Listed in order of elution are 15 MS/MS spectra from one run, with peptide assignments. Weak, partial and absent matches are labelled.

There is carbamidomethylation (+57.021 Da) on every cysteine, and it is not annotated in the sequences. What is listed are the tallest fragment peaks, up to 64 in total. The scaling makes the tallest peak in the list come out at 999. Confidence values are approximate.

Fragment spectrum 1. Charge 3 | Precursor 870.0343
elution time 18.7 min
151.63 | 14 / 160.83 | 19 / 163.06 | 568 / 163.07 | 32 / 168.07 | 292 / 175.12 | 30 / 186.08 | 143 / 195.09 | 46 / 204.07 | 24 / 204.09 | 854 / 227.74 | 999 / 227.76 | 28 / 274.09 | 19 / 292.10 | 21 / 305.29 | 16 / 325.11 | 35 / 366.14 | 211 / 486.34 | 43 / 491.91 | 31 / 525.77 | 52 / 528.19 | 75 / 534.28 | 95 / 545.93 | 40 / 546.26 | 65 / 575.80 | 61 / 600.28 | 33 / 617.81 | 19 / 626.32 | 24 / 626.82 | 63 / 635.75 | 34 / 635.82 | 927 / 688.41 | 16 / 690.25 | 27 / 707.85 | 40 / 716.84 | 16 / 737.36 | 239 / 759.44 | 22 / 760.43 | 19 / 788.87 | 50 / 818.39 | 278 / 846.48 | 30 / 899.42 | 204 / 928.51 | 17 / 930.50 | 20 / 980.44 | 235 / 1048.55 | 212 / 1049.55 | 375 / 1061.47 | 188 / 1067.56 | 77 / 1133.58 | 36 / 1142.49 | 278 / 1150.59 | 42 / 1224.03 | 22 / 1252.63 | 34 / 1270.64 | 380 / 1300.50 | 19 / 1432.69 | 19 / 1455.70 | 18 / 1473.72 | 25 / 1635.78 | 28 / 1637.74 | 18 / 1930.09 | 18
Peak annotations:
mz,ion
168.07,ox HexNAc-2H2O
175.12,y(1)
186.08,ox HexNAc-H2O
195.09,b(2)
204.09,ox HexNAc
292.10,b(3)-NH3
366.14,ox HexHexNAc
486.34,y(4)
491.91,Y2+++
528.19,ox Hex2HexNAc
534.28,Y0++
545.93,Y3+++
546.26,Y3+++ iso1
635.82,Y1++
688.41,y(6)
737.36,Y2++
759.44,y(7)
818.39,Y3++
899.42,Y4++
930.50,y(9)
980.44,Y5++
1067.56,Y0
1270.64,Y1
1473.72,Y2
1635.78,Y3
Interpretation: HGNASDVVLR plus an N-glycan near 1541 Da; its composition is open (90%)

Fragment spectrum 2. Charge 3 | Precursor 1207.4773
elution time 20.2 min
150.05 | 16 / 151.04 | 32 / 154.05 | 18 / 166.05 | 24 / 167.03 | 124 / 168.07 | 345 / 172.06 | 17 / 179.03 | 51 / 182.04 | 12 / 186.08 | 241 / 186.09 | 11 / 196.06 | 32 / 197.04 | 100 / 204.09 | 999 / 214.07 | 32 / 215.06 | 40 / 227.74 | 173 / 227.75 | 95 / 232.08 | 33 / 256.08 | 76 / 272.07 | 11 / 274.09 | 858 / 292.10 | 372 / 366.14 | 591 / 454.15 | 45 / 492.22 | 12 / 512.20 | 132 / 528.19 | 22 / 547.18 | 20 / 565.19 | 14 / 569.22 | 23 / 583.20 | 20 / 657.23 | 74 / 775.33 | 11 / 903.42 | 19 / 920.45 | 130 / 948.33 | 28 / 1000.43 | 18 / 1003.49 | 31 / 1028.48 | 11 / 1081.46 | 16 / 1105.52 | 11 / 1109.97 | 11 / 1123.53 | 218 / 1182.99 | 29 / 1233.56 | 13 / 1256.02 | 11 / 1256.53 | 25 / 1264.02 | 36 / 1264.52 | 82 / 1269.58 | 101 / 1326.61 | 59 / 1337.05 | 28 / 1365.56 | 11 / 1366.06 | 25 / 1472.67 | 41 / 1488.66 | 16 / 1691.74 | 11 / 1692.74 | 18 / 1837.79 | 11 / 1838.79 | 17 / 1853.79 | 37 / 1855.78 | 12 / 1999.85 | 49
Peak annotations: no ion series assigned
Interpretation: unidentified

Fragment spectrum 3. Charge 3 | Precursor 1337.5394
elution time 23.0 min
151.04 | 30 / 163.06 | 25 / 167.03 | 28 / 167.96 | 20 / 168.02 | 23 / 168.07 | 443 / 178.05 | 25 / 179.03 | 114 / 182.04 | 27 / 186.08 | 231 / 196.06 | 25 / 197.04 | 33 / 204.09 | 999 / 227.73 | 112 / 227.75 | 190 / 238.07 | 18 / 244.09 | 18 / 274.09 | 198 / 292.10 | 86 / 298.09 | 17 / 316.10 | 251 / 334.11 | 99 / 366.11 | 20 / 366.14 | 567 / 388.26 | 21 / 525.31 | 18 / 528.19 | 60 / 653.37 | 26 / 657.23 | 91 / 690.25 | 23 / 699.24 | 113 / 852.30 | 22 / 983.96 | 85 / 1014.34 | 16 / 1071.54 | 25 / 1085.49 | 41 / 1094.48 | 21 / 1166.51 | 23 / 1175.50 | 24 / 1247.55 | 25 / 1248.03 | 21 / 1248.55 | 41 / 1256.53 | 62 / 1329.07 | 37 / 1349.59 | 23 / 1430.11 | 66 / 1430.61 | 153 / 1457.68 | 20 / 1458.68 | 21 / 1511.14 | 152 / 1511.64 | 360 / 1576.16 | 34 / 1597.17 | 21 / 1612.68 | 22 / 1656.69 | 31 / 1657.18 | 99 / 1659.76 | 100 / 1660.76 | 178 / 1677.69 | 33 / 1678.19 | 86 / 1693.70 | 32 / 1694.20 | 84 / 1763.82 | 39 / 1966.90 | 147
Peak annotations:
mz,ion
168.07,ox HexNAc-2H2O
186.08,ox HexNAc-H2O
204.09,ox HexNAc
244.09,b(3)
274.09,ox NeuAc-H2O
292.10,ox NeuAc
366.14,ox HexHexNAc
388.26,y(4)
525.31,y(5)
528.19,ox Hex2HexNAc
653.37,y(6)
657.23,ox HexHexNAcNeuAc
983.96,Y1++
1071.54,y(10)
1085.49,Y2++
1166.51,Y3++
1247.55,Y4++
1763.82,Y0
1966.90,Y1
Interpretation: DAGYTN[Glycan:HexNAc5Hex4NeuAc2]ATTTDQHGLAK picked at isotope +1 (90%)
Modifications: an N-glycan of composition HexNAc5Hex4NeuAc2 on N6; Calculated mass: 4008.6112 Da; Bond coverage: 5 of 16; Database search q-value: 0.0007; Residues the ladder does not order: D1-G3, Y4-A7, T8-D11, G14-K17

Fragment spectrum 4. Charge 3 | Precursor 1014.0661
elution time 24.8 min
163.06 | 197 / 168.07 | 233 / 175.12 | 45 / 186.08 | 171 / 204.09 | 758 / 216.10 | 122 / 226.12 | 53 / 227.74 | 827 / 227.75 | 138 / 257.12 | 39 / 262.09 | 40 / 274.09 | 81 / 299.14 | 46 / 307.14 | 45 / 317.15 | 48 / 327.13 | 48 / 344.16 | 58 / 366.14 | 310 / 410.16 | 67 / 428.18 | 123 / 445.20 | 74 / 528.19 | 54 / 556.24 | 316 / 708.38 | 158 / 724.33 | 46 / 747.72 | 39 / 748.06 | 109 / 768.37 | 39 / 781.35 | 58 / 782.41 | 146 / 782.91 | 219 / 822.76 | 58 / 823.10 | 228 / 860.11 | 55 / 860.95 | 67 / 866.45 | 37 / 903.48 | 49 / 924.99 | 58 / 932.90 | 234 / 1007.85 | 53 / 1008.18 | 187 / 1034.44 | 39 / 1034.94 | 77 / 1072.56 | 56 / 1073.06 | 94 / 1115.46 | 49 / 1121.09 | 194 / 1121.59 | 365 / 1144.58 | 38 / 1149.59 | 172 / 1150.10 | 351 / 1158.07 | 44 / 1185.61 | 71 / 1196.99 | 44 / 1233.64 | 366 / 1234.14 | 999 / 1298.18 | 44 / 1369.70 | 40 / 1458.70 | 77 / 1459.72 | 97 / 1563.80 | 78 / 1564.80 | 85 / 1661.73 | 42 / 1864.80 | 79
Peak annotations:
mz,ion
168.07,ox HexNAc-2H2O
186.08,ox HexNAc-H2O
204.09,ox HexNAc
262.09,b(2)
307.14,y(2)
366.14,ox HexHexNAc
528.19,ox Hex2HexNAc
768.37,y(6)
932.90,Y1++
1034.44,Y2++
1034.94,Y2++ iso1
1115.46,Y3++
1661.73,Y0
1864.80,Y1
Interpretation: TCVSNCTASQFVCK carrying about 1378 Da of N-glycan of unsettled composition (90%)

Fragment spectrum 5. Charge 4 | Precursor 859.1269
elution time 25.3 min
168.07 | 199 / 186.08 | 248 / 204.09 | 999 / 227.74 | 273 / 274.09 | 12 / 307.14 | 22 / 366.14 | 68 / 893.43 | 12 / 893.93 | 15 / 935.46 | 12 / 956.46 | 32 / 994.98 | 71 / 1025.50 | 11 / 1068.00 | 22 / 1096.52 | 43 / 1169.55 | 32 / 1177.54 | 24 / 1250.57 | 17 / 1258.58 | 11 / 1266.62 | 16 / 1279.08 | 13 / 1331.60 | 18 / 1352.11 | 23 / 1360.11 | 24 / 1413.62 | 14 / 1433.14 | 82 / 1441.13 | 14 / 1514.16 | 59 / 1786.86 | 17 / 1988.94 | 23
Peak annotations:
mz,ion
168.07,ox HexNAc-2H2O
186.08,ox HexNAc-H2O
204.09,ox HexNAc
307.14,y(2)
366.14,ox HexHexNAc
893.43,Y0++
893.93,Y0++ iso1
956.46,b(9)
994.98,Y1++
1068.00,Y1+Fuc++
1096.52,Y2++
1169.55,Y2+Fuc++
1177.54,Y3++
1258.58,Y4++
1266.62,b(12)
1988.94,Y1
Interpretation: LNQASFHSAPNVN[Glycan:HexNAc5Hex3Fuc1]VCK (90%)
Modifications: an N-glycan of composition HexNAc5Hex3Fuc1 on N13; Calculated mass: 3432.4760 Da; Precursor mass error: +0.7 ppm; Bond coverage: 3 of 15; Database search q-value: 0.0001; Residues the ladder does not order: L1-A9, P10-V12, N13-V14, C15-K16

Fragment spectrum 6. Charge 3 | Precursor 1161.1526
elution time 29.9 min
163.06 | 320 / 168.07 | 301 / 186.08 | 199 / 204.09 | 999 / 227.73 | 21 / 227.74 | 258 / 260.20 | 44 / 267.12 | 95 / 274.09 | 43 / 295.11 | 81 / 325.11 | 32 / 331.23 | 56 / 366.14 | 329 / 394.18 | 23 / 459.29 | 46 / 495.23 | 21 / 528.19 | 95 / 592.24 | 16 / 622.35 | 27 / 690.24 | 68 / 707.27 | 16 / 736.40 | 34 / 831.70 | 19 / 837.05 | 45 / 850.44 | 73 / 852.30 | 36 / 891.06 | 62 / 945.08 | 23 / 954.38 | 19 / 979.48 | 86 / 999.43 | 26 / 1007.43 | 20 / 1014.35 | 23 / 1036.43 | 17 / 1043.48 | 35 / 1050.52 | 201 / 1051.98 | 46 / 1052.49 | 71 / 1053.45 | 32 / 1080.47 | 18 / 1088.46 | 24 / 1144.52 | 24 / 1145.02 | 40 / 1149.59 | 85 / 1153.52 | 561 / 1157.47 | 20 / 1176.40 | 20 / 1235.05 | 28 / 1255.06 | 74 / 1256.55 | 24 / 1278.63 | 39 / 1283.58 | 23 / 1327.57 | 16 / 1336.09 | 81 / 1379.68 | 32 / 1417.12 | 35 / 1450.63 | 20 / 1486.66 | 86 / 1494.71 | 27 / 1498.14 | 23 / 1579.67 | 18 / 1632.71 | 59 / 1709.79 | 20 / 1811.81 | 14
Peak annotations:
mz,ion
168.07,ox HexNAc-2H2O
186.08,ox HexNAc-H2O
204.09,ox HexNAc
260.20,y(2)
267.12,a(2)
295.11,b(2)
331.23,y(3)
366.14,ox HexHexNAc
394.18,b(3)
459.29,y(4)
495.23,b(4)
528.19,ox Hex2HexNAc
592.24,b(5)-NH3
622.35,y(5)
707.27,b(6)-NH3
736.40,y(6)
837.05,Y2+++
850.44,y(7)
891.06,Y3+++
945.08,Y4+++
954.38,b(8)
979.48,y(8)
1036.43,b(9)-NH3
1050.52,y(9)
1051.98,Y0++
1052.49,Y0++ iso1
1053.45,b(9)
1149.59,y(10)
1153.52,Y1++
1255.06,Y2++
1278.63,y(11)
1336.09,Y3++
1379.68,y(12)
1417.12,Y4++
1494.71,y(13)
1498.14,Y5++
1709.79,y(15)
Interpretation: MYVTNDTEVAENNYQALK plus an N-glycan near 1378 Da; its composition is open (90%)

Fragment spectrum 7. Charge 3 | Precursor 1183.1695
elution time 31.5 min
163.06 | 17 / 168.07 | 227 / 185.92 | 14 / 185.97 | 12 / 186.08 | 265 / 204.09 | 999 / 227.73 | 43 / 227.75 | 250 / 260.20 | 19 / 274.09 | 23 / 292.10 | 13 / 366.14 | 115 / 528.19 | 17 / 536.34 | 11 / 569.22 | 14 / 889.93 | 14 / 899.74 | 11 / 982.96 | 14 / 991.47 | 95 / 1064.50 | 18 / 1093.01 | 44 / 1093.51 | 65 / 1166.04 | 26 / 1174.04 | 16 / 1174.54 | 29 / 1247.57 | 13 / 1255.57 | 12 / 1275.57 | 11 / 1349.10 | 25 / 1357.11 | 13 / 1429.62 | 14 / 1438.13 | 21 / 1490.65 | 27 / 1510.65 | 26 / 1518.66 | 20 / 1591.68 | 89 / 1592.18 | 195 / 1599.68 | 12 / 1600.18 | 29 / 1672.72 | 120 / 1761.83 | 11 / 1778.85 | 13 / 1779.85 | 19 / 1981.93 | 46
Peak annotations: no ion series assigned
Interpretation: no peptide assigned

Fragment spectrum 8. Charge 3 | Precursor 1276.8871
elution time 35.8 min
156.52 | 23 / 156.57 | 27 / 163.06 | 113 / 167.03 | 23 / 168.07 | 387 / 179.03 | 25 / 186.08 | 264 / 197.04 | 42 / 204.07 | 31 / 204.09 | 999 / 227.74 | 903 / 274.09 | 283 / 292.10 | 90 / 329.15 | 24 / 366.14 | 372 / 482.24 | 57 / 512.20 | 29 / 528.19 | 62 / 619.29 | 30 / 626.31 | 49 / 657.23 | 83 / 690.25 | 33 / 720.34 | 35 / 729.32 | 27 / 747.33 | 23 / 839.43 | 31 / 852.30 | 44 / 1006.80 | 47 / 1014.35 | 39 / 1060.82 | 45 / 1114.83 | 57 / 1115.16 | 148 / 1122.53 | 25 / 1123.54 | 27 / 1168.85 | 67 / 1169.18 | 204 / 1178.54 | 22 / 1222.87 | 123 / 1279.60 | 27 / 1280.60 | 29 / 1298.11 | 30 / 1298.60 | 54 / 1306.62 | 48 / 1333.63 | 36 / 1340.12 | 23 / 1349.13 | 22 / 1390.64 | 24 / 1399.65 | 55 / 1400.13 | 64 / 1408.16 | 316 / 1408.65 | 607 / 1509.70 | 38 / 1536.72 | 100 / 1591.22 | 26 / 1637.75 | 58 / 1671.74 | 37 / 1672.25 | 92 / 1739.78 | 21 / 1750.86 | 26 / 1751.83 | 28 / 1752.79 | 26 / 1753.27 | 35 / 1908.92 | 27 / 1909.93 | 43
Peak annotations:
mz,ion
168.07,ox HexNAc-2H2O
186.08,ox HexNAc-H2O
204.09,ox HexNAc
329.15,b(4)-H2O
366.14,ox HexHexNAc
482.24,y(4)
528.19,ox Hex2HexNAc
619.29,y(5)
720.34,y(6)
747.33,b(8)-H2O
1006.80,Y2+++
1060.82,Y3+++
1114.83,Y4+++
1115.16,Y4+++ iso1
1122.53,y(10)
1123.54,y(10) iso1
1168.85,Y5+++
1169.18,Y5+++ iso1
1178.54,b(11)
1279.60,b(12)
1280.60,b(12) iso1
1306.62,Y0++
1333.63,y(12)
1408.16,Y1++
1408.65,Y1++ iso1
1509.70,Y2++
1671.74,Y4++
1672.25,Y4++ iso1
1752.79,Y5++
Interpretation: TGTSMTSVNWLTPNGTLMTHGSYR with an N-glycan of about 1216 Da, composition not settled (90%)

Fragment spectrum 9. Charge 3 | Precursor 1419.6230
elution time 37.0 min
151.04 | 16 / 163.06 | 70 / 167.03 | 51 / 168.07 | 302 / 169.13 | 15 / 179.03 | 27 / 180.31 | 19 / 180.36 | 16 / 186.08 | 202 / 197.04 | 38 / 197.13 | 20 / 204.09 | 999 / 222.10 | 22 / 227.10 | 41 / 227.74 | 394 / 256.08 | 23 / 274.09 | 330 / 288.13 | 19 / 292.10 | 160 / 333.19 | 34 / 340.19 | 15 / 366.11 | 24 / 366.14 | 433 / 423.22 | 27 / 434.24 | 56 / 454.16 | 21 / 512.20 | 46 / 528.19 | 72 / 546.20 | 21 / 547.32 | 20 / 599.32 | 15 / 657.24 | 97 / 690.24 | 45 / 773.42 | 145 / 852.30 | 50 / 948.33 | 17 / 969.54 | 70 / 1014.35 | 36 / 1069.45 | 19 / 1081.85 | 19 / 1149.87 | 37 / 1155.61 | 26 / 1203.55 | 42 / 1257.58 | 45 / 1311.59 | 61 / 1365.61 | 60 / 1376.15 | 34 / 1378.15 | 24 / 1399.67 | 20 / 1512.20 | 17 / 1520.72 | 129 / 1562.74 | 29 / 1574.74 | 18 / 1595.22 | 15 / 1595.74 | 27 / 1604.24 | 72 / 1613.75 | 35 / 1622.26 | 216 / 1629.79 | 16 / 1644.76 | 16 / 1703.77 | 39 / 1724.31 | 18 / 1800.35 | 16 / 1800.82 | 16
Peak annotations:
mz,ion
168.07,ox HexNAc-2H2O
169.13,int PV-CO
186.08,ox HexNAc-H2O
197.13,int PV
204.09,ox HexNAc
227.10,int EP
288.13,int TW
333.19,y(2)
340.19,int PEI
366.14,ox HexHexNAc
423.22,int EPVP
434.24,y(3)
528.19,ox Hex2HexNAc
547.32,y(4)
773.42,y(6)
969.54,y(8)
1069.45,b(10)
1081.85,Y1+++
1155.61,y(10)
1203.55,Y3+++
1311.59,Y5+++
1520.72,Y0++
1622.26,Y1++
1644.76,y(14)
Interpretation: NETTSENGHVTLICEAEGEPVPEITWK carrying about 1216 Da of N-glycan of unsettled composition (90%)

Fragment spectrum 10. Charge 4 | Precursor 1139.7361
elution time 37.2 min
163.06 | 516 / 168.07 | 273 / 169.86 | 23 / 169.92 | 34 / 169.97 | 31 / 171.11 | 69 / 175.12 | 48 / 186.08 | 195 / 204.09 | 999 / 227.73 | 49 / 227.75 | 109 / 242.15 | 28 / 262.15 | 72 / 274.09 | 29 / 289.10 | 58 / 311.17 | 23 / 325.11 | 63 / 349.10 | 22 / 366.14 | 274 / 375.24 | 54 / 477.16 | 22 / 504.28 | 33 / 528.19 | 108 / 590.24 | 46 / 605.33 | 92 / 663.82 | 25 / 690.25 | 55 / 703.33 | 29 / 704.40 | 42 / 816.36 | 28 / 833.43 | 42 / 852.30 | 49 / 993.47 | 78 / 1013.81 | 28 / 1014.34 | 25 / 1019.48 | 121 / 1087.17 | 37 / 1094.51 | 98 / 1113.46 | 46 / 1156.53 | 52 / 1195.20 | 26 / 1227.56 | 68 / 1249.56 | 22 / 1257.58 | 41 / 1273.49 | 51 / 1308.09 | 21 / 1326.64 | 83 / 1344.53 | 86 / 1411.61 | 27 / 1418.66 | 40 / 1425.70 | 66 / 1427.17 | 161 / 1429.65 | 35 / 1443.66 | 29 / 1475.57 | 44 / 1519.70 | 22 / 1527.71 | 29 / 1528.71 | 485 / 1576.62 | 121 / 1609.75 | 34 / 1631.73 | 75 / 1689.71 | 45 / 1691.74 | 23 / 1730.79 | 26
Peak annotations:
mz,ion
168.07,ox HexNAc-2H2O
171.11,b(2)
175.12,y(1)
186.08,ox HexNAc-H2O
204.09,ox HexNAc
242.15,b(3)
262.15,y(2)
311.17,b(4)-H2O
366.14,ox HexHexNAc
375.24,y(3)
504.28,y(4)
528.19,ox Hex2HexNAc
605.33,y(5)
663.82,b(13)++
704.40,y(6)
833.43,y(7)
993.47,y(8)
1019.48,Y1+++
1087.17,Y2+++
1094.51,y(9)
1156.53,b(11)
1195.20,Y4+++
1227.56,b(12)
1257.58,y(10)
1326.64,b(13)
1411.61,y(12)-NH3
1425.70,b(14)
1427.17,Y0++
1527.71,y(13)
1528.71,Y1++
1609.75,y(14)-NH3
Interpretation: GIASLTMDTHEAVVGN[Glycan:HexNAc2Hex8]YTCEVTELSR (90%)
Modifications: an N-glycan of composition HexNAc2Hex8 on N16; Calculated mass: 4554.9134 Da; Precursor mass error: +0.4 ppm; Bond coverage: 16 of 25; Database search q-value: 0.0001; Residues the ladder does not order: G1-I2, S4-E11, G15-N16

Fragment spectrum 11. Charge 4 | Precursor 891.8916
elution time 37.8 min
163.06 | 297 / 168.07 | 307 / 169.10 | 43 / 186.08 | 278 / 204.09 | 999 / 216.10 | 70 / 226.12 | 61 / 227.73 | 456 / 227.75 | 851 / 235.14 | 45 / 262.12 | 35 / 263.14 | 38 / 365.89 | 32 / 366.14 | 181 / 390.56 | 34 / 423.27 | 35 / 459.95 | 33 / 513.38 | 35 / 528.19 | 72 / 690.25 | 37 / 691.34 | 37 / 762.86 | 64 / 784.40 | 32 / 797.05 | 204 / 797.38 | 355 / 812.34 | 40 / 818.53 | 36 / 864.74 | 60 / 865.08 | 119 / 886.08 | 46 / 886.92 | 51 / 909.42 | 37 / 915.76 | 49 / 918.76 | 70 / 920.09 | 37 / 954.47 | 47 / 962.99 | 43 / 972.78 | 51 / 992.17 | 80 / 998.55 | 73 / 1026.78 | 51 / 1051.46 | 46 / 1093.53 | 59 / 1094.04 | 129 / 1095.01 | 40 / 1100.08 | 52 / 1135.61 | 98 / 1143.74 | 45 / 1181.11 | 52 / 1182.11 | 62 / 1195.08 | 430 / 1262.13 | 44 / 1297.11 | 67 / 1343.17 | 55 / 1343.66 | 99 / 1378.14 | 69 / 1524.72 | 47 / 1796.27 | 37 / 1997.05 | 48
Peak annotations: no ion series assigned
Interpretation: no reliable match

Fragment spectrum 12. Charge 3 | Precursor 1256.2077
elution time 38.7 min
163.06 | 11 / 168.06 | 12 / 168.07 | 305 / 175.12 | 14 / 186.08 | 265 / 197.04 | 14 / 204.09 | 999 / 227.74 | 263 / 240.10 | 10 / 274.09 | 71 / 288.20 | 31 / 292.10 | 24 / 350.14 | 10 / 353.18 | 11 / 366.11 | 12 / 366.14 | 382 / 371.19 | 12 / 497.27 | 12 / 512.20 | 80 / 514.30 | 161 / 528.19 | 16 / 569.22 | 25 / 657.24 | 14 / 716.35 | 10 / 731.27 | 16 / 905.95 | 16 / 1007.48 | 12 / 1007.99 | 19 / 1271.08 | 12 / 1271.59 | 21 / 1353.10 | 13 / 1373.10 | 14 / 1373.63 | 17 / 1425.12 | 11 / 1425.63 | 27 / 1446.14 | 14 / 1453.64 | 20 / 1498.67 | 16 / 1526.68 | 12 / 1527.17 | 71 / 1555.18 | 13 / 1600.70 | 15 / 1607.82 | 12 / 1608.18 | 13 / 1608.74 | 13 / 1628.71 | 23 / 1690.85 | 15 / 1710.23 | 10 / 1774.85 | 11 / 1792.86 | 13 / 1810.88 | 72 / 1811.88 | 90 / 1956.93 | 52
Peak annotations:
mz,ion
168.07,ox HexNAc-2H2O
175.12,y(1)
186.08,ox HexNAc-H2O
204.09,ox HexNAc
240.10,b(2)-H2O
288.20,y(2)
353.18,b(3)-H2O
366.14,ox HexHexNAc
371.19,b(3)
497.27,y(4)-NH3
512.20,ox HexHexNAcFuc
514.30,y(4)
528.19,ox Hex2HexNAc
716.35,y(6)
905.95,Y1++
1007.48,Y2++
1007.99,Y2++ iso1
1607.82,Y0
1810.88,Y1
1811.88,Y1 iso1
1956.93,Y1+Fuc
Interpretation: EQLFFNLSDPELR, glycosylated (about 2159 Da of glycan, composition uncertain) (90%)

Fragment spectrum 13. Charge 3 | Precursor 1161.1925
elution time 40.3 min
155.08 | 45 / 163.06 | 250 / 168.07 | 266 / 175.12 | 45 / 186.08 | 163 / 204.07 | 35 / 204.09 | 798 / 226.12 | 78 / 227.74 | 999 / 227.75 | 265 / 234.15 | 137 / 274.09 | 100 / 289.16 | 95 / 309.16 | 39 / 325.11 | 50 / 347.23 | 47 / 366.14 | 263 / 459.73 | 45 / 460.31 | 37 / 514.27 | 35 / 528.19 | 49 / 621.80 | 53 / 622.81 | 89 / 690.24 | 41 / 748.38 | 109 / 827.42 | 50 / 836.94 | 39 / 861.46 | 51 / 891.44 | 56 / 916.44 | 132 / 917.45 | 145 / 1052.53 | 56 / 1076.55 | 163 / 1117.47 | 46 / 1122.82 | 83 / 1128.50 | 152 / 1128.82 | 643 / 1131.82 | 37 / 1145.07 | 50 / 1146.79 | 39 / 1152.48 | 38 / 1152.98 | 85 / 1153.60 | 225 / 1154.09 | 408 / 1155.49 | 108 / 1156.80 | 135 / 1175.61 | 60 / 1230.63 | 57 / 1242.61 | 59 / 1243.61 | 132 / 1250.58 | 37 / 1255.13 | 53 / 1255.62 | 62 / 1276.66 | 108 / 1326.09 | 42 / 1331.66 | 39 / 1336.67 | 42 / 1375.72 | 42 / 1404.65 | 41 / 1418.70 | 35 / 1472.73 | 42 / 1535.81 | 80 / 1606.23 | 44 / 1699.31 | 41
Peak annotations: no ion series assigned
Interpretation: unknown

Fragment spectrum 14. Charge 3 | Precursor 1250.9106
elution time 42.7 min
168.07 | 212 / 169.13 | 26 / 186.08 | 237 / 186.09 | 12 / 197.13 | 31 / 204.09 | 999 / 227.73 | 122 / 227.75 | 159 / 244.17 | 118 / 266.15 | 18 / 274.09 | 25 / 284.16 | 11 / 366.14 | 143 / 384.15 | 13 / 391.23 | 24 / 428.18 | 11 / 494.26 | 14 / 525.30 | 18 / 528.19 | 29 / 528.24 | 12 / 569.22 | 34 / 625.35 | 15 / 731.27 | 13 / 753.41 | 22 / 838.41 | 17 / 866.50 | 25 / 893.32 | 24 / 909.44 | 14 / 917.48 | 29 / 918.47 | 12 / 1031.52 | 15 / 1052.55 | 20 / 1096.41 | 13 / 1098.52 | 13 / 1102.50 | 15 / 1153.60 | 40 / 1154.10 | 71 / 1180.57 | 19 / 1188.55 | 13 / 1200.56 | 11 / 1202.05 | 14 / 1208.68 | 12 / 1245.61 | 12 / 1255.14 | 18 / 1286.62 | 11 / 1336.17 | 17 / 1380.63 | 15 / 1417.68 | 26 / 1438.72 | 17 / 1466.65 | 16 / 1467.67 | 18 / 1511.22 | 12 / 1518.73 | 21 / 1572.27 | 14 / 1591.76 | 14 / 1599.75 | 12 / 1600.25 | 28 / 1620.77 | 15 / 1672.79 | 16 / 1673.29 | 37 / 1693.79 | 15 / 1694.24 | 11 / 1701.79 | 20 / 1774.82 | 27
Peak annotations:
mz,ion
168.07,ox HexNAc-2H2O
169.13,int PV-CO
186.08,ox HexNAc-H2O
197.13,int PV
204.09,ox HexNAc
244.17,y(2)
266.15,int PVS-H2O
284.16,int PVS
366.14,ox HexHexNAc
494.26,y(4)
525.30,int PVSLQ
528.19,ox Hex2HexNAc
625.35,b(6)
753.41,b(7)
866.50,b(8)
1153.60,Y1++
1154.10,Y1++ iso1
1208.68,b(11)
1255.14,Y2++
1336.17,Y3++
Interpretation: LDPVSLQILQTWNTSYPK carrying about 1648 Da of N-glycan of unsettled composition (90%)

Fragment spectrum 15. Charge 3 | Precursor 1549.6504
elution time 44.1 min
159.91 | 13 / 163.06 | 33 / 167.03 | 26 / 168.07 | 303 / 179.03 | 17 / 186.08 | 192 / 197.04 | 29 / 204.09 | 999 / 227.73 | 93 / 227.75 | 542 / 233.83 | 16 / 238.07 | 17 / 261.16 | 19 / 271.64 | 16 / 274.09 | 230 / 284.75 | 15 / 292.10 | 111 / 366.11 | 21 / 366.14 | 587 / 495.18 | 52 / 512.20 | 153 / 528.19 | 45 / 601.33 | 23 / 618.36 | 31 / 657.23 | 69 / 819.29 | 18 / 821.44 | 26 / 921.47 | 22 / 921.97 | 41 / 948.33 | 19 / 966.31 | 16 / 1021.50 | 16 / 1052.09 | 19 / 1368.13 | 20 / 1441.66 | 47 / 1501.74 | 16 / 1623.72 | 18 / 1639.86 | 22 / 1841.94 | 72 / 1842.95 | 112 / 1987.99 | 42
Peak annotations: no ion series assigned
Interpretation: none found

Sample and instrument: The proteins had been digested by trypsin. Fragmented by HCD.